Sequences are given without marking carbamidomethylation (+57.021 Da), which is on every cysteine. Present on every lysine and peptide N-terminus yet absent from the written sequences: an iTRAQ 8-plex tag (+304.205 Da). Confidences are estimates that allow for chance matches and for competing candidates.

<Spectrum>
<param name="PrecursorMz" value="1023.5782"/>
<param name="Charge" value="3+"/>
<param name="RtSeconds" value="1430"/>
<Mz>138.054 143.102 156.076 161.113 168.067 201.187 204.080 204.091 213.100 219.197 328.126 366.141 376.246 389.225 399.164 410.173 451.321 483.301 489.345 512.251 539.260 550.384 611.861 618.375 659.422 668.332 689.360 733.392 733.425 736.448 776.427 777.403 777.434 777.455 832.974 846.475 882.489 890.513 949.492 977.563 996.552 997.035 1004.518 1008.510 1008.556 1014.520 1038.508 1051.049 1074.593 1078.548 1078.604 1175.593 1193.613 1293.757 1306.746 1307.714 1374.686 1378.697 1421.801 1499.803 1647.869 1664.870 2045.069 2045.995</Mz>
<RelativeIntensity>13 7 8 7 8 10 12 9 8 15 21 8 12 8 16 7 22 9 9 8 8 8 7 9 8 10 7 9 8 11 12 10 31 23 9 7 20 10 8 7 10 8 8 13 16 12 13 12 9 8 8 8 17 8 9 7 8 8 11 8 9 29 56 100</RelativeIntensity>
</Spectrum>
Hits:
1. KLDQEAEQNVINGVADGEVK (0.90)
Modified residues: only the fixed ones | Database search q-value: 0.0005 | Precursor neutral mass: 3067.713 Da
Fragment annotation: y1 = 451.321, y2 = 550.384, b5++ = 611.861, y4 = 736.448, b10++ = 882.489, y8 = 1078.604, b6 = 1293.757, b9-NH3 = 1647.869

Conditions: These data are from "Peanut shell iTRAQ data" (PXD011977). Source species: Arachis hypogaea. Sample conditions: run type: fraction series; material: shell; extract: high-pH reversed-phase peptide fraction; itraq channels: mixed treatment conditions. The enzyme used for digestion was trypsin. These spectra were measured on TripleTOF 5600.